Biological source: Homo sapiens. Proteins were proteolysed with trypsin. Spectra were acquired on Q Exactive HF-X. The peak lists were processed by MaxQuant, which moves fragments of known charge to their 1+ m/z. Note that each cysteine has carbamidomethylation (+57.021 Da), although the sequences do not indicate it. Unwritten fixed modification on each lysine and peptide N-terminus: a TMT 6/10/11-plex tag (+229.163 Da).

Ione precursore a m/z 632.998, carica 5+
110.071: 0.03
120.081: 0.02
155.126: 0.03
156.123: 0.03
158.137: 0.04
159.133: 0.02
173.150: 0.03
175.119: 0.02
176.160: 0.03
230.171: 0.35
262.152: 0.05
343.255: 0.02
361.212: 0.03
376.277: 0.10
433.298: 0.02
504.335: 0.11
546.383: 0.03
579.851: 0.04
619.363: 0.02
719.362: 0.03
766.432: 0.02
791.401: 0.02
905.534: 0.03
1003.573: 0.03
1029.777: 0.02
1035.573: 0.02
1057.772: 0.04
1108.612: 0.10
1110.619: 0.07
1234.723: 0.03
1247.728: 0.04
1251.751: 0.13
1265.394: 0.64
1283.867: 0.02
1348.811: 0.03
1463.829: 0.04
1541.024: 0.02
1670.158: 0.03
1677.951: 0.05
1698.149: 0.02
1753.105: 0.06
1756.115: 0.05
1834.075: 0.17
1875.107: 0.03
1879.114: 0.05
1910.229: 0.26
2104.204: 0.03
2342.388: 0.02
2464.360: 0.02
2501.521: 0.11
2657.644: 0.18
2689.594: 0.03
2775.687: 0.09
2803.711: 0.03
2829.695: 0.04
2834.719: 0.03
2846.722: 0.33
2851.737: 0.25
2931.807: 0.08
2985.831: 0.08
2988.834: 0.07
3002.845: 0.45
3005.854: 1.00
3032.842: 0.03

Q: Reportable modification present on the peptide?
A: No modifications to list.

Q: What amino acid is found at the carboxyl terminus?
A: That is lysine (K).

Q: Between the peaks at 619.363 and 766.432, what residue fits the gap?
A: The separation is 147.069, consistent with phenylalanine (F) at residue mass 147.068.

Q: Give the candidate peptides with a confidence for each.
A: IKKPEGKPDQKFDQK, probability 0.99

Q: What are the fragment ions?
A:
| m/z | ion |
|---|---|
| 230.17 | tag ion |
| 1910.23 | b9 |
| 2657.64 | b13 |
| 1251.75 | y6 |
| 504.34 | y2 |
| 376.28 | y1 |
| 1463.83 | y8 |
| 1057.77 | b3 |
| 1234.72 | y6-NH3 |
| 1670.16 | a7 |
| 2104.20 | y12 |
| 1283.87 | b5 |
| 120.08 | immonium F |
| 619.36 | y3 |
| 343.26 | b1 |
| 1029.78 | a3 |
| 1698.15 | b7 |
| 766.43 | y4 |

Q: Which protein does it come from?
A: Matrin-3 (MATR3, P43243), residues 477 to 491.